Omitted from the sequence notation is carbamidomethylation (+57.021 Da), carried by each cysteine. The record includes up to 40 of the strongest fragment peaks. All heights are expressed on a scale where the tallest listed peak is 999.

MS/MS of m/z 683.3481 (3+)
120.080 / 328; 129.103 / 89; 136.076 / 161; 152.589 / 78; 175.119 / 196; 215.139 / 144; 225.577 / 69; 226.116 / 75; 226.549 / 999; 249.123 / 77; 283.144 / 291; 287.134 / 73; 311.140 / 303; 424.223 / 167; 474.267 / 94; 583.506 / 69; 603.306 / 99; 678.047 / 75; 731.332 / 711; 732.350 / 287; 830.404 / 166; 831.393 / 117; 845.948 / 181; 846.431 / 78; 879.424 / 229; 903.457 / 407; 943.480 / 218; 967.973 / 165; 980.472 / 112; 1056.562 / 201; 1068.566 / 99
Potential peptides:
1. IEDAARLEGLTFEEAVER, 0.99
Elemental formula: C88H142N24O32
Precursor mass error: +0.1 ppm
Cleavages seen: 9 of 17
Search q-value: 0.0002
Observed mass: 2047.022 Da
Fragment annotation:
120.080 / 328 [Imm-F]; 129.103 / 89 [?]; 136.076 / 161 [?]; 152.589 / 78 [?]; 175.119 / 196 [y1]; 215.139 / 144 [a2]; 225.577 / 69 [?]; 226.116 / 75 [?]; 226.549 / 999 [?]; 249.123 / 77 [?]; 283.144 / 291 [?]; 287.134 / 73 [y2-NH3]; 311.140 / 303 [?]; 424.223 / 167 [?]; 474.267 / 94 [y4]; 583.506 / 69 [?]; 603.306 / 99 [y5]; 678.047 / 75 [?]; 731.332 / 711 [?]; 732.350 / 287 [y6]; 830.404 / 166 [?]; 831.393 / 117 [?]; 845.948 / 181 [y15²⁺]; 846.431 / 78 [?]; 879.424 / 229 [y7]; 903.457 / 407 [y16²⁺]; 943.480 / 218 [?]; 967.973 / 165 [y17²⁺]; 980.472 / 112 [y8]; 1056.562 / 201 [?]; 1068.566 / 99 [b10]
Likely also present: FYILVPDNETR, 2+, precursor 683.85. Ions: b2 (311.140) | b3 (424.223) | y6 (731.332) | y7 (830.404) | y8 (943.480) | y9 (1056.562)

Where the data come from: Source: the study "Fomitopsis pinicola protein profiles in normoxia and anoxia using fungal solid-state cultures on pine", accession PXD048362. Sampled organism(s): Fomitopsis pinicola. The peptides come from proteins digested with trypsin. Source instrument: Orbitrap Exploris 480.